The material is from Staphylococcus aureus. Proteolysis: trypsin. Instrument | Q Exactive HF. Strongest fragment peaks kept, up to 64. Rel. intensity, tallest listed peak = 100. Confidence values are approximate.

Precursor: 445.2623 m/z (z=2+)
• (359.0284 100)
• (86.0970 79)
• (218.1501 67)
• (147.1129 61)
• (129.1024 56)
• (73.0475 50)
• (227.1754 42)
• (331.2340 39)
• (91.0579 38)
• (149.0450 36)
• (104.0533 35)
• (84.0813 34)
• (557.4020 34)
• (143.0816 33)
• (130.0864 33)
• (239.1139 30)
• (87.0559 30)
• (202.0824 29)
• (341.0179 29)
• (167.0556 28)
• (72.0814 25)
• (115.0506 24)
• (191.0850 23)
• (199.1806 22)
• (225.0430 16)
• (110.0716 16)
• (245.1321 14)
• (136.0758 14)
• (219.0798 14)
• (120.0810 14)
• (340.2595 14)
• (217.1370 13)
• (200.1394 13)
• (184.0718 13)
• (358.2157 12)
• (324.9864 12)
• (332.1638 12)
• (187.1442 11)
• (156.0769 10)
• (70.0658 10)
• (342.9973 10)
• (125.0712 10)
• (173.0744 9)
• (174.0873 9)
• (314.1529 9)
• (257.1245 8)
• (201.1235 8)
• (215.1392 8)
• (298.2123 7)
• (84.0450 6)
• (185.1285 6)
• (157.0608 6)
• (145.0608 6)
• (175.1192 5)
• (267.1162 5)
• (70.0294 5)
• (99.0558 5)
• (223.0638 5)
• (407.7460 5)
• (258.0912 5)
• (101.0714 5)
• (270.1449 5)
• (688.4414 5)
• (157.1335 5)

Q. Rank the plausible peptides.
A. GGSMLLLAK
Est. probability: 0.99

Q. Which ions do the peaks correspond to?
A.
| m/z | ion |
|---|---|
| 86.0970 | immonium L/I |
| 218.1501 | y2 |
| 147.1129 | y1 |
| 129.1024 | y1-H2O |
| 331.2340 | y3 |
| 104.0533 | immonium M |
| 84.0813 | immonium K-NH3 |
| 557.4020 | y5 |
| 130.0864 | y1-NH3 |
| 87.0559 | a2 |
| 202.0824 | b3 |
| 115.0506 | b2 |
| 340.2595 | LLL internal |
| 200.1394 | y2-H2O |
| 184.0718 | b3-H2O |
| 358.2157 | MLL internal |
| 332.1638 | SML internal |
| 174.0873 | a3 |
| 314.1529 | SML-H2O internal |
| 201.1235 | y2-NH3 |
| 298.2123 | LLA internal |
| 407.7460 | y8-H2O++ |
| 688.4414 | y6 |

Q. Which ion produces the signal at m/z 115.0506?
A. Peak m/z 115.0506 -> b2: the first 2 residues (GG), charge 1+.

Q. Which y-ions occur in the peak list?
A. y1, y2, y3, y5 and y6.

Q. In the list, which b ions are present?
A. b2 and b3.